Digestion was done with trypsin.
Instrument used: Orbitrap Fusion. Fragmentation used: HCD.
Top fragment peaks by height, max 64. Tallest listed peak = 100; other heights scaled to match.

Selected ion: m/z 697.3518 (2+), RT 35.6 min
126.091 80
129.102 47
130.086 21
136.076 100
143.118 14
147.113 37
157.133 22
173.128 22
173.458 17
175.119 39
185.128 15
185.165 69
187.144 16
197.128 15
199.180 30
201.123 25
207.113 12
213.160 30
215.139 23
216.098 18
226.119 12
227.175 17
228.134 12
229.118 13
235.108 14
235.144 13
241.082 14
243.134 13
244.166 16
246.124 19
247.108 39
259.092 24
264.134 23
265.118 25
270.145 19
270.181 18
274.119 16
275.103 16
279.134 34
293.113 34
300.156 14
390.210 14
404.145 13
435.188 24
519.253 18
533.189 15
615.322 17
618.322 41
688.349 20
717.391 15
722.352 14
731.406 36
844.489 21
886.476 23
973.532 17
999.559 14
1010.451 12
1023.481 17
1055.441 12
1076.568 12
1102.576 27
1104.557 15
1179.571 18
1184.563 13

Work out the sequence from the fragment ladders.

Taking the precursor at m/z 697.3518 with its charge of 2+, we get a neutral mass of 1392.689 Da.

The y series is read from the C-terminus and starts from water plus a proton (19.018):
y1 175.119: +156.101 = R
y3 390.210: +215.091 = a gap that fits N + T, or Q + S (order open)
y4 519.253: +129.043 = E
y5 618.322: +99.069 = V
y6 731.406: +113.084 = L/I
y7 844.489: +113.083 = L/I
y8 973.532: +129.043 = E
y9 1102.576: +129.044 = E
Taking the last y ion from MH+ leaves 291.12 = a gap that fits Q + Y (order open)

These singly charged ions give only part of the sequence: (291.12 Da)EELLVE(215.091 Da)R. Read L as L or I.

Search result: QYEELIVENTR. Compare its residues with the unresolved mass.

QY weighs 291.122, for the gap of 291.12.
NT weighs 215.091, for the gap of 215.091.
Peptide mass: 1392.689 Da (calculated).

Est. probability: 99%
Ions assigned:
m/z 136.08: imm. Y
m/z 175.12: y1
m/z 264.13: a2
m/z 274.12: b2-H2O
m/z 275.10: b2-NH3
m/z 390.21: y3
m/z 404.15: b3-NH3
m/z 519.25: y4
m/z 533.19: b4-NH3
m/z 618.32: y5
m/z 688.35: prec-H2O(2+)
m/z 731.41: y6
m/z 844.49: y7
m/z 973.53: y8
m/z 1102.58: y9